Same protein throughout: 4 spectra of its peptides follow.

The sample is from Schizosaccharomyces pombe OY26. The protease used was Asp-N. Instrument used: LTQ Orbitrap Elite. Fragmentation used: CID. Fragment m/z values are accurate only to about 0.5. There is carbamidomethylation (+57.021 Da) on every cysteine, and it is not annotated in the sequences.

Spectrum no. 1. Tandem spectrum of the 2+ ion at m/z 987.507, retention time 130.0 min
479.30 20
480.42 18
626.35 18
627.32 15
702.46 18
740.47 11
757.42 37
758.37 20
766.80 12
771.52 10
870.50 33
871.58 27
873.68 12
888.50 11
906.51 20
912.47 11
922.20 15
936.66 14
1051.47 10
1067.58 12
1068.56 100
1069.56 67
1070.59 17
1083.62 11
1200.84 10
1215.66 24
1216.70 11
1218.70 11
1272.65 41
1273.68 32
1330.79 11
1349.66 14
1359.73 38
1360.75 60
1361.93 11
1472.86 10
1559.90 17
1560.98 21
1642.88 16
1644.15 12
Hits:
1) DISVSISGFPTIMFFKAN (confident)
Interpreted peaks: 479.30 (y4), 626.35 (y5), 757.42 (y6), 870.50 (y7), 1068.56 (y9), 1215.66 (y10), 1272.65 (y11), 1359.73 (y12), 1472.86 (y13), 1559.90 (y14), 873.68 (y16++), 702.46 (b7), 906.51 (b9), 1642.88 (b15), 740.47 (y6-NH3), 771.52 (y14-H2O++), 888.50 (b9-H2O), 1330.79 (b13-H2O), 758.37 (y6 isotope), 1069.56 (y9 isotope), 1216.70 (y10 isotope), 1273.68 (y11 isotope)

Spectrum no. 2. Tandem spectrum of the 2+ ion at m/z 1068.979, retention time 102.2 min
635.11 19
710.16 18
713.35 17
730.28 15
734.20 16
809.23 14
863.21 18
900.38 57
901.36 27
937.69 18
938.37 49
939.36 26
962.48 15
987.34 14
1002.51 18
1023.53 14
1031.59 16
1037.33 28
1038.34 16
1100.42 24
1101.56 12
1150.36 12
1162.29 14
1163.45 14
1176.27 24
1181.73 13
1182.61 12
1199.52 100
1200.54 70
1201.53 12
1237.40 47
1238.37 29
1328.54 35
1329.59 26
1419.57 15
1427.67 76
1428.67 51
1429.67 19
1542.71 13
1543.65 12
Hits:
1) DELEKDGISLVEVDCTEEG (confident)
Interpreted peaks: 710.16 (y6), 809.23 (y7), 938.37 (y8), 1037.33 (y9), 1150.36 (y10), 1237.40 (y11), 730.28 (b6), 900.38 (b8), 987.34 (b9), 1100.42 (b10), 1199.52 (b11), 1328.54 (b12), 1427.67 (b13), 1542.71 (b14), 1031.59 (b18++), 1002.51 (y18-H2O++), 713.35 (b6-NH3), 901.36 (b8 isotope), 939.36 (y8 isotope), 1038.34 (y9 isotope), 1101.56 (b10 isotope), 1200.54 (b11 isotope), 1238.37 (y11 isotope), 1329.59 (b12 isotope), 1428.67 (b13 isotope), 1543.65 (b14 isotope)

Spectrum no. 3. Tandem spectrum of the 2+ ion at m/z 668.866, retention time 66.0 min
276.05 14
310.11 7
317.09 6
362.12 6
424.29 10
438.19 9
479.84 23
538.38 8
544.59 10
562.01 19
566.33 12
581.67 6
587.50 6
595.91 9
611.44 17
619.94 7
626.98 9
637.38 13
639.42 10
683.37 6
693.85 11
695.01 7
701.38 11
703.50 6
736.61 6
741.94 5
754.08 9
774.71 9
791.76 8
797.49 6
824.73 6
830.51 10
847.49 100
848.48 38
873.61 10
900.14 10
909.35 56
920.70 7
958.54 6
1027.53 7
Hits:
1) DVFQPLAKKYQ (confident)
Interpreted peaks: 310.11 (y2), 438.19 (y3), 566.33 (y4), 637.38 (y5), 847.49 (y7), 424.29 (y7++), 562.01 (y9++), 611.44 (y10++), 362.12 (b3), 1027.53 (b9), 595.91 (b10++), 830.51 (y7-NH3), 958.54 (y8-NH3), 683.37 (b6-NH3), 848.48 (y7 isotope)

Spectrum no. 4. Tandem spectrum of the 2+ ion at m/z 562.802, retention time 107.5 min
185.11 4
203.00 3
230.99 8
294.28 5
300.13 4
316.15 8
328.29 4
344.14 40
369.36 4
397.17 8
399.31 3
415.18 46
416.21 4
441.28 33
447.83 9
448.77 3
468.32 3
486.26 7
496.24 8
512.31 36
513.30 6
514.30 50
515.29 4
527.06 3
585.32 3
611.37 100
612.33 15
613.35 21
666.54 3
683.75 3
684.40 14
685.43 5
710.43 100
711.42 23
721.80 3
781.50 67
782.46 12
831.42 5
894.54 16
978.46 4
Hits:
1) DDLAVVAFFK (confident)
Interpreted peaks: 294.28 (y2), 441.28 (y3), 512.31 (y4), 611.37 (y5), 710.43 (y6), 781.50 (y7), 894.54 (y8), 447.83 (y8++), 230.99 (b2), 344.14 (b3), 415.18 (b4), 514.30 (b5), 613.35 (b6), 684.40 (b7), 831.42 (b8), 978.46 (b9), 397.17 (b4-H2O), 496.24 (b5-H2O), 203.00 (a2), 316.15 (a3), 486.26 (a5), 585.32 (a6), 416.21 (b4 isotope), 513.30 (y4 isotope), 515.29 (b5 isotope), 612.33 (y5 isotope), 685.43 (b7 isotope), 711.42 (y6 isotope), 782.46 (y7 isotope)

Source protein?
Putative protein disulfide-isomerase C1F5.02 (SPAC1F5.02, Q10057).

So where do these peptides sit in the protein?
DELEKDGISLVEVDCTEEG (66-84), DDLAVVAFFK (147-156), DVFQPLAKKYQ (267-277), DISVSISGFPTIMFFKAN (419-436).

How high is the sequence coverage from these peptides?
58 of 492 amino acid residues (12%).